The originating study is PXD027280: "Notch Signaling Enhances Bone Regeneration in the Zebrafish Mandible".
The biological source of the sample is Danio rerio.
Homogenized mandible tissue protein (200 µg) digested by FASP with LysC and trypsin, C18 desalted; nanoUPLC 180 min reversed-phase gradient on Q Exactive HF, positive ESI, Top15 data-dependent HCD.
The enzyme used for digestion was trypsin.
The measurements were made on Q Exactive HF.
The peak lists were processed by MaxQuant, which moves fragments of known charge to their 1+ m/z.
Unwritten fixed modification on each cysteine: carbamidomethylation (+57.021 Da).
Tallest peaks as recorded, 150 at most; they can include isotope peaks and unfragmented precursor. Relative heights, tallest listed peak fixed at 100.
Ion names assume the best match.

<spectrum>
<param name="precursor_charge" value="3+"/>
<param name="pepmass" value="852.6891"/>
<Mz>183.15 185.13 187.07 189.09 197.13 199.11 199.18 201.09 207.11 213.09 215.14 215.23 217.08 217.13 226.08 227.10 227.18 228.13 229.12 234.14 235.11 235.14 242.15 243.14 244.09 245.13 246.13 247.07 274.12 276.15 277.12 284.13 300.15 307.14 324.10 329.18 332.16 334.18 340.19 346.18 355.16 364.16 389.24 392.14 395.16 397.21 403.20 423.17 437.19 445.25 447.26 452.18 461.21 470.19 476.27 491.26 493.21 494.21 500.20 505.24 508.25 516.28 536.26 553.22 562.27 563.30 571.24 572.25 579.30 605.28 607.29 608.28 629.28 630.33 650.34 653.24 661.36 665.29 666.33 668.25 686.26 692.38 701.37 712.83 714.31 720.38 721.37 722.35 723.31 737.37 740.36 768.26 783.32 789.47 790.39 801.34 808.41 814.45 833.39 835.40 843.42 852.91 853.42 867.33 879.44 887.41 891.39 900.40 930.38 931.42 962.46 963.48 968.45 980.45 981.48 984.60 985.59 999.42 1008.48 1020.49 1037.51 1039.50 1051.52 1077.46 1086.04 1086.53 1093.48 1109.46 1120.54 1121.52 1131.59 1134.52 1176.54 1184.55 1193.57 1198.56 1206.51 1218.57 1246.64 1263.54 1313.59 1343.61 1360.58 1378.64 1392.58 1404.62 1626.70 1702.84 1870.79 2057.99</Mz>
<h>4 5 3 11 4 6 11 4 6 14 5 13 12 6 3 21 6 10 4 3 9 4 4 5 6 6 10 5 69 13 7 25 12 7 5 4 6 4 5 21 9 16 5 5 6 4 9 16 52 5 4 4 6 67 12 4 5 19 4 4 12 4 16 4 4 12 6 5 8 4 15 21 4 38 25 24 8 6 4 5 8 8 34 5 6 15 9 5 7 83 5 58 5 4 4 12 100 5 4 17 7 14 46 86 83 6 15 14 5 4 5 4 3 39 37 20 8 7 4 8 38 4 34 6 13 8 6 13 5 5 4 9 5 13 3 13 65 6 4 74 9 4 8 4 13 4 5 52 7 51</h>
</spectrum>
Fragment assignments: y2+ +CK (307.14); y3+ +G (364.16); y4+ +E (493.21); y5+ +C (653.24); y6+ +D (768.26); y7+ +V (867.33); y9+ +EI (1109.46); y10+ +P (1206.51); y11+ +G (1263.54); y12+ +E (1392.58); y14+ +SF (1626.70); y16+ +PF (1870.79); b2+ +SE (217.08); b5+ +PDA (500.20); b6+ +A (571.24); b7+ +D (686.26); b8+ +P (783.32); b9+ +F (930.38); b6-H2O+ (553.22); b7-H2O+ (668.25); b10-H2O+ (999.42); a2+ (189.09); PDA internal (284.13); PFS internal (332.16); PEI internal (340.19); PDAA internal (355.16); GPEI internal (397.21); PDAAD internal (470.19); PFSFEG internal (665.29); PEIVDC internal (714.31)
Ranked matches:
1. SEPDAADPFSFEGPEIVDCEGCK, 99%
Formula: C108H158N26O42S2 | Calculated mass: 2555.0468 Da | Mass error: -0.5 ppm | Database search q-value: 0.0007 | Organism: Danio rerio